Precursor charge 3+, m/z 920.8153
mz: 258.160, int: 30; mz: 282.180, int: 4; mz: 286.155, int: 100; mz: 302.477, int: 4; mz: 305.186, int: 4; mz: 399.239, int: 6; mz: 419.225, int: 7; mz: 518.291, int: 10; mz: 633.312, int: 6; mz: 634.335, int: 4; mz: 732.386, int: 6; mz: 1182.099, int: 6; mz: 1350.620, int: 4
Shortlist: {"VWLPSGGSLVIDRTEAM[Oxidation]TVVDVNTGK": 0.90}
Chemical formula: C120H198N32O40S; Theoretical neutral mass: 2759.4164 Da; Mass error: +2.8 ppm; Bond coverage: 7 of 25; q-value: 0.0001; Measured neutral mass: 2759.424 Da; Stretches of unproven order: V1-W2, P4-V19, T24-K26
Peak assignments: 258.160 (a2); 286.155 (b2); 305.186 (y3); 399.239 (b3); 419.225 (y4); 518.291 (y5); 633.312 (y6); 732.386 (y7)

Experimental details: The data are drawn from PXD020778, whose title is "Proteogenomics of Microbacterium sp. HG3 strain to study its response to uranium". Biological source: Microbacterium sp. Experimental condition: strain: HG3. Peptides were generated by digestion with trypsin. The spectra were recorded on Q Exactive HF.